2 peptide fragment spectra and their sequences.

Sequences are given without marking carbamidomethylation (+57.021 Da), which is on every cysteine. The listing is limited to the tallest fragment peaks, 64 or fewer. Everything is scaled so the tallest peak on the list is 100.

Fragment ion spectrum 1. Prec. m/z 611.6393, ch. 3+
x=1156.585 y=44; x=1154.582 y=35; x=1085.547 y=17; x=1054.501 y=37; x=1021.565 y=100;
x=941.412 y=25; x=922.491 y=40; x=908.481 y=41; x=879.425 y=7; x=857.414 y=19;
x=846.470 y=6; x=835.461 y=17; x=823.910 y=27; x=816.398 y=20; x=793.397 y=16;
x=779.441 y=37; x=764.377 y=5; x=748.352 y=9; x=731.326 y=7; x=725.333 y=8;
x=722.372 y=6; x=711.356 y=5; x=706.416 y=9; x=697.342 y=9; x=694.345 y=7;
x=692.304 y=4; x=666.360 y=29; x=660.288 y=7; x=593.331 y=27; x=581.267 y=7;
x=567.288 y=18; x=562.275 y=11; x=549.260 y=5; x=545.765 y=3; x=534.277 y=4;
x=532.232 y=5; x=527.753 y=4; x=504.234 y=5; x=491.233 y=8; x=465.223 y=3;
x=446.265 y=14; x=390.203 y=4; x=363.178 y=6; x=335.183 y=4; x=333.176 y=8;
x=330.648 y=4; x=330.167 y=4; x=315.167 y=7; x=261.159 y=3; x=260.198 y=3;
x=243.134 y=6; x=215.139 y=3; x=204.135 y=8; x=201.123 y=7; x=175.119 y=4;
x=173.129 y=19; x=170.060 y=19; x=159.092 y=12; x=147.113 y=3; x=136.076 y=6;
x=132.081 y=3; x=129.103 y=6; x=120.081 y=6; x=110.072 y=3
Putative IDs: {"WPAGHQAYSELFLEGK": "high"}
Monoisotopic mass: 1831.8893 Da; Precursor error: +3.7 ppm; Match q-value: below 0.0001; Source protein: Cytochrome c oxidase, putative (BN1205_039200, B6KPB2); Location: 276-291
Identified fragments:
147.113,y1
204.135,y2
333.176,y3
446.265,y4
593.331,y5
706.416,y6
835.461,y7
922.491,y8
1085.547,y9
1156.585,y10
711.356,y12 2+
823.910,y15 2+
549.260,b5
748.352,b7
129.103,y1-H2O
315.167,y3-H2O
534.277,y9-H2O 2+
660.288,b6-NH3
330.648,b6-NH3 2+
731.326,b7-NH3
330.167,int SEL
363.178,int PAGH
390.203,int ELF
491.233,int PAGHQ
562.275,int PAGHQA
110.072,H immonium
120.081,F immonium
136.076,Y immonium
159.092,W immonium

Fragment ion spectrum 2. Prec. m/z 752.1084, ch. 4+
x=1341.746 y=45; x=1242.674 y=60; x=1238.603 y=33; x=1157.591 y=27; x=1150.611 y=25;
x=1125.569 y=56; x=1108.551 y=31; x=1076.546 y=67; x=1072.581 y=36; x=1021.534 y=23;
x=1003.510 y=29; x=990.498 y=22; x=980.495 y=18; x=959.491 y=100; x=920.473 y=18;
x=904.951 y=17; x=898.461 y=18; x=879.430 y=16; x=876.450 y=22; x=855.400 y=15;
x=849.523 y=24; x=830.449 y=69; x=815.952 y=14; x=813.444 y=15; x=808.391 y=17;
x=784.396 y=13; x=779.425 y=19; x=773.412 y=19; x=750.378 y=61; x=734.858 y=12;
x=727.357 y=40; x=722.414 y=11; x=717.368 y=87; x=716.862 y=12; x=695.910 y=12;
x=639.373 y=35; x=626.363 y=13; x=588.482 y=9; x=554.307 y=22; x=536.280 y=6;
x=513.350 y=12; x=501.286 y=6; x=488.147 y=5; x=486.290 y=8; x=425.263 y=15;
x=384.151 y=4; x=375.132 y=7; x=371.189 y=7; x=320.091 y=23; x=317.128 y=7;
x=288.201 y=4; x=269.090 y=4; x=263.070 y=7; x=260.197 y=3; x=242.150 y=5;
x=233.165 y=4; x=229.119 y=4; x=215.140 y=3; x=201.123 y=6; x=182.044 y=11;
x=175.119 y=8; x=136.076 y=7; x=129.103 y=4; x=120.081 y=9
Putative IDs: {"DM[+15.9949]GM[+15.9949]QIVTEETEHMVGLLELYEHLR": "fairly high", "DM[+15.9949]GMQIVTEETEHM[+15.9949]VGLLELYEHLR": "very low"}
The peaks do not settle the modification site.
Monoisotopic mass: 3004.3980 Da; Precursor error: +2.1 ppm; Source protein: Cytochrome c oxidase, putative (BN1205_039200, B6KPB2); Location: 147-171
Identified fragments, assuming the first:
175.119,y1
288.201,y2
425.263,y3
554.307,y4
717.368,y5
830.449,y6
959.491,y7
1072.581,y8
1242.674,y10
1341.746,y11
920.473,y15 2+
263.070,b2
320.091,b3
136.076,Y immonium

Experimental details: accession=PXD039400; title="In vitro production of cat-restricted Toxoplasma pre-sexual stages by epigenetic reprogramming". Species listed for the study: Homo sapiens and Toxoplasma gondii RH. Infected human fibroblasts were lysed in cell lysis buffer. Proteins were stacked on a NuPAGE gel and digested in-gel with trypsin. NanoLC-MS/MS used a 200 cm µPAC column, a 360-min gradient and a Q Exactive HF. Sample details: strain: RH AP2XII-1 mAID / AP2XI-2 mAID; material: infected human foreskin fibroblast cells; genotype: AP2XII-1 and AP2XI-2 conditional double knockdown (auxin-inducible degron); treatment: indole-3-acetic acid (AP2 depletion); time: 48 h; medium: DMEM with 10% fetal bovine serum. The protease used was trypsin. Data acquired on Q Exactive HF.